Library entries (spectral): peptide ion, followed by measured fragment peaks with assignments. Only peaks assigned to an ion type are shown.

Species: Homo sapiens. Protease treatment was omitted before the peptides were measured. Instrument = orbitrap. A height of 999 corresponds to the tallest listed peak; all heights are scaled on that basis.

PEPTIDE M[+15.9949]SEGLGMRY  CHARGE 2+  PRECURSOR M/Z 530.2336
84.045 84 imm E-H2O
86.097 597 imm L/I
102.055 55 imm E
136.076 999 imm Y
171.076 90 b2-CH4SO
182.081 155 y1
207.080 122 a2
235.075 163 b2
300.119 57 b3-CH4SO
364.116 79 b3
526.243 581 y4
639.327 146 y5
696.347 665 y6
825.389 353 y7
912.419 217 y8
Conf.: very strong, 99%

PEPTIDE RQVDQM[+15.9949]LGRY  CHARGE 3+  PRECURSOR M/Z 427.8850
104.053 138 imm M
136.076 999 imm Y
182.081 304 y1
285.166 114 b2
395.205 321 y3
499.264 315 b4
508.288 402 y4
627.322 265 b5
Conf.: very strong, 99%

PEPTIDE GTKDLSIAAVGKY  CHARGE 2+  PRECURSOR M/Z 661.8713
131.081 90 a2
136.076 510 imm Y
159.077 77 b2
182.081 183 y1
186.124 999 int(GK)
269.162 111 b3-H2O
285.193 121 int(VGK)
310.177 292 y2
343.199 84 int(SIAA)
367.200 496 y3
384.189 59 b4-H2O
402.199 245 b4
466.263 186 y4
487.289 83 a5
515.283 161 b5
537.305 206 y5
602.316 69 b6
608.340 178 y6
715.399 57 b7
721.427 68 y7
808.460 230 y8
857.478 153 b9
921.542 100 y9
938.537 56 b10-H2O
956.545 88 b10
1036.566 398 y10
1164.662 54 y11
Conf.: very strong, 99%

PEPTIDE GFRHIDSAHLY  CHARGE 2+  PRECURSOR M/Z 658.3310
110.072 999 imm H
112.087 12 imm R-NH3
120.081 30 imm F
136.076 116 imm Y
182.082 86 y1
209.104 16 int(AH)
223.154 37 int(HI-CO)
251.150 85 int(HI)
295.166 59 y2
296.135 35 int(SAH)
361.199 44 b3
432.225 62 y3
433.718 29 b8-H2O++
442.721 14 b8++
583.349 14 a5
590.293 13 y5
611.341 19 b5
649.809 20 precursor-NH3++
726.369 286 b6
795.389 18 b7-H2O
813.398 72 b7
856.444 181 a8
866.432 18 b8-H2O
884.436 777 b8
993.504 515 a9
1021.495 592 b9
1106.584 70 a10
1134.575 108 b10
Conf.: very strong, 99%